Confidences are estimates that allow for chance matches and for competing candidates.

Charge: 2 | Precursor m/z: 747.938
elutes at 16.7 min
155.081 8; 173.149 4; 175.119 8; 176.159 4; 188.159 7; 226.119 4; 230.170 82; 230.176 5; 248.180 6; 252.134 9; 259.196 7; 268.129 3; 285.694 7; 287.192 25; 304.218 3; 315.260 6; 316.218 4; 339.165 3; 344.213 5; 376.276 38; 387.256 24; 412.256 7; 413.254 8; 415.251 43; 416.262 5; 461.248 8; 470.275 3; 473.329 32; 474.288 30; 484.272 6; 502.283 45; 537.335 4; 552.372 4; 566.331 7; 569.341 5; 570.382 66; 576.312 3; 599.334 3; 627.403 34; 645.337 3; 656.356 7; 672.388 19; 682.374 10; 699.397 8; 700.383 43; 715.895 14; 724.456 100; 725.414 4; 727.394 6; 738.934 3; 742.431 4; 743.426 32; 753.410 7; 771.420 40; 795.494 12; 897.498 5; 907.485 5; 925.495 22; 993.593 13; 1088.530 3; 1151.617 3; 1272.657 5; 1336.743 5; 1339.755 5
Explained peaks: internal PG 155.081, internal APG 226.119, cleaved tag 230.170, internal PGP 252.134, a1 259.196, b1 287.192, y1 376.276, a2 387.256, b2 415.251, y2 473.329, a3 474.288, b3-18 484.272, b3 502.283, y3-18 552.372, y3 570.382, b4 599.334, y4 627.403, a5 672.388, b5-18 682.374, b5 700.383, y5 724.456, parent-18(2+) 738.934, a6 743.426, b6-18 753.410, b6 771.420, y6 795.494, a8 897.498, b8-18 907.485, b8 925.495, y8 993.593
Call: (tmt)-GQSPTAPGPPK(tmt) (very high)
Modifications: a TMT 6/10/11-plex tag on the N-terminus and a TMT 6/10/11-plex tag on K11 | Elemental formula: C61[13C]8H113N15[15N]2O19 | Share of listed intensity explained: 81% | Backbone bonds with an ion: 10 of 10 | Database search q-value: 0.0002 | Protein match: Microtubule-associated protein 6 (Map6, Q63560) | Protein's organism: Rattus norvegicus | Stretches of unproven order: none

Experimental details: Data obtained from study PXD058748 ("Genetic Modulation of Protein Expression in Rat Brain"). Sample organism: Rattus norvegicus. Sample details: material: whole brain. Digestion was done with trypsin. Precursors were fragmented using HCD; instrument: Orbitrap Fusion.